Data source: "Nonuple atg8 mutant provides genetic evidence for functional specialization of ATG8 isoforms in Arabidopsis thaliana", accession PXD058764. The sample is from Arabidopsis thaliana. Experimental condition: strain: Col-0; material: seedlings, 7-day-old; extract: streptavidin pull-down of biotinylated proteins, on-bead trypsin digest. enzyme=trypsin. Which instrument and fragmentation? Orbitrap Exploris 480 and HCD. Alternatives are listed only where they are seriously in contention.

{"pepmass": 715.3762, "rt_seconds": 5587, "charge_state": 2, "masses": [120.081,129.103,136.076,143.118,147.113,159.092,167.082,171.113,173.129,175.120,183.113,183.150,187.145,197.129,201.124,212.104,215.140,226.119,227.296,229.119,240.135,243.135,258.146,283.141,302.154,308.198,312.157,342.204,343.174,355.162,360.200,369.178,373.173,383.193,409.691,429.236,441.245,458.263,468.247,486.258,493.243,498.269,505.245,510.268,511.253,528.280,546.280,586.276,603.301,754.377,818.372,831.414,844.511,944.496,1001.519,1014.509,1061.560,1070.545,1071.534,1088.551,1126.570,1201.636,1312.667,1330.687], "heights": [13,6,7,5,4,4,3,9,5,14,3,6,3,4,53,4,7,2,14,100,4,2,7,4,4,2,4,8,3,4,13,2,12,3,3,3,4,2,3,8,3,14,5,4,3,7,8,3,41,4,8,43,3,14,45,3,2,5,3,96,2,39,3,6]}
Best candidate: VEISGLDIGWGQR
Match confidence: confident
Error: +1.2 ppm
Explained intensity: 76%
Backbone bonds with an ion: 10 of 12
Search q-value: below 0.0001
Measured neutral mass: 1428.738 Da
Residues the ladder does not order: D7-I8, G11-Q12
Marked peaks:
| m/z | ion |
|---|---|
| 229.119 | b2 |
| 1088.551 | y10 |
| 201.124 | a2 |
| 1001.519 | y9 |
| 831.414 | y7 |
| 603.301 | y5 |
| 1201.636 | y11 |
| 175.120 | y1 |
| 944.496 | y8 |
| 360.200 | y3 |
| 373.173 | internal-SGLD |
| 171.113 | internal-GL |
| 546.280 | y4 |
| 486.258 | b5 |
| 342.204 | b3 |
| 258.146 | internal-ISG |
| 215.140 | internal-EI-CO |
| 1330.687 | y12 |
| 143.118 | internal-GL-CO |
| 159.092 | imm. W |
| 240.135 | internal-ISG-H2O |
| 468.247 | b5-H2O |
| 1312.667 | y12-H2O |
| 586.276 | y5-NH3 |
| 429.236 | b4 |
| 1071.534 | y10-NH3 |
| 343.174 | y3-NH3 |
| 458.263 | a5 |
| 243.135 | internal-EI |